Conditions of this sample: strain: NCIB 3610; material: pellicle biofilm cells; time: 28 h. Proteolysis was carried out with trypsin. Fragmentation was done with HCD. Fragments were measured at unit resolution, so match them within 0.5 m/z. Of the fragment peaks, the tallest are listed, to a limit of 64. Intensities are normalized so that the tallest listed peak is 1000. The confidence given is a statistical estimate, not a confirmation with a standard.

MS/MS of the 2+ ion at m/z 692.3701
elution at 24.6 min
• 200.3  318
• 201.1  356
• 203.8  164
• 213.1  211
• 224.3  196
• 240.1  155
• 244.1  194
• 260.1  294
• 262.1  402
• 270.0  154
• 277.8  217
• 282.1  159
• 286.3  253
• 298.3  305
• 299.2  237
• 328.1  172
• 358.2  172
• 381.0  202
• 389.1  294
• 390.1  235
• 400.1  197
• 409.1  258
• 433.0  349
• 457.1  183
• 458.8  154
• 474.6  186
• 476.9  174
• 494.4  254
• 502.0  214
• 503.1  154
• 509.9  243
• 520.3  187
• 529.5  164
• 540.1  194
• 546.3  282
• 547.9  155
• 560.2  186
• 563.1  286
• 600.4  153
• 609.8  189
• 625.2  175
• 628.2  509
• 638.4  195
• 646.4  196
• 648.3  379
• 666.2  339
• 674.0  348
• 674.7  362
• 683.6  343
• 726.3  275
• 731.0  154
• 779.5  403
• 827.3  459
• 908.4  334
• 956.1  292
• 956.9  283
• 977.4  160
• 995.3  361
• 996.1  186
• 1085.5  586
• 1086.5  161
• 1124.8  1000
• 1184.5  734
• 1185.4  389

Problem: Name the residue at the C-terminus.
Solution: Lysine [K].

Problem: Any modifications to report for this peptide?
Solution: No, none to report.

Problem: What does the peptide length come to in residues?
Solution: 11 residues in total.

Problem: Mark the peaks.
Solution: 260.1 (b2), 389.1 (b3), 563.1 (y9++), 666.2 (y5), 683.6 (precursor-H2O++), 779.5 (y6), 908.4 (y7), 977.4 (y8-H2O), 995.3 (y8), 1124.8 (y9)

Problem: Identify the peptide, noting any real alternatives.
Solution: MKESELYSLRK (confident, 99%)

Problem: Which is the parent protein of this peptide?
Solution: Carbamoyl phosphate synthase pyrimidine-specific large chain (pyrAB, P25994), residues 501 to 511.

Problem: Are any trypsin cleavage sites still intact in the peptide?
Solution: 2, namely after K2 and R10.

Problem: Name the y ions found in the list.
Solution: y5, y6, y7, y8 and y9.

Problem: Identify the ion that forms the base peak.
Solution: m/z 1124.8 is due to y9, that is, the last 9 residues (ESELYSLRK), charge 1+.